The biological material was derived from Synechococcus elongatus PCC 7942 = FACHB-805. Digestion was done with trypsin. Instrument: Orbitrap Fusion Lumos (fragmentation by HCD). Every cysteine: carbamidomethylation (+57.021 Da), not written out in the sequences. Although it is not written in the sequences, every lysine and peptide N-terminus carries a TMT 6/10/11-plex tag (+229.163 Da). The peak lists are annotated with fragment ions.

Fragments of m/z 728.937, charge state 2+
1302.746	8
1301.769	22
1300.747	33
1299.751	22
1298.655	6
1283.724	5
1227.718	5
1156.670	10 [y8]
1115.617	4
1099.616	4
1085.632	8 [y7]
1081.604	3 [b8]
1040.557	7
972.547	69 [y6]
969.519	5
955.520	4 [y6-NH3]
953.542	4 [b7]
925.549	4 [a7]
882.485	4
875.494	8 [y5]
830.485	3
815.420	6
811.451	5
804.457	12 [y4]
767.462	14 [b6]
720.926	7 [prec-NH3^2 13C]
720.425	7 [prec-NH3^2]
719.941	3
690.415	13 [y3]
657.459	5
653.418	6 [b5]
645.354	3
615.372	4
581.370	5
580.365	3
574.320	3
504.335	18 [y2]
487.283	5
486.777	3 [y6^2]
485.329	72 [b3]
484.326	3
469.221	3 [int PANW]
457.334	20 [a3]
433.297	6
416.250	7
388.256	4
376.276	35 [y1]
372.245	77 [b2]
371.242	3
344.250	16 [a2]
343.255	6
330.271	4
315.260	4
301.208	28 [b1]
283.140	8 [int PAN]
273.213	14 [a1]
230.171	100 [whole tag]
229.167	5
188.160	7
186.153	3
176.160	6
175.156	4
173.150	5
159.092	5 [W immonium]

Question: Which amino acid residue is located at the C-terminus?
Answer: Lysine, i.e. K.

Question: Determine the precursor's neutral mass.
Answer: Evaluating 2 × (m/z − 1.00728) gives 1455.859 Da.

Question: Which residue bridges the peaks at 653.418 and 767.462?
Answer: Gap of 114.044 observed, consistent with residue mass 114.043 for asparagine (N).

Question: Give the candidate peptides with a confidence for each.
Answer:
- AALPANWQK | 0.99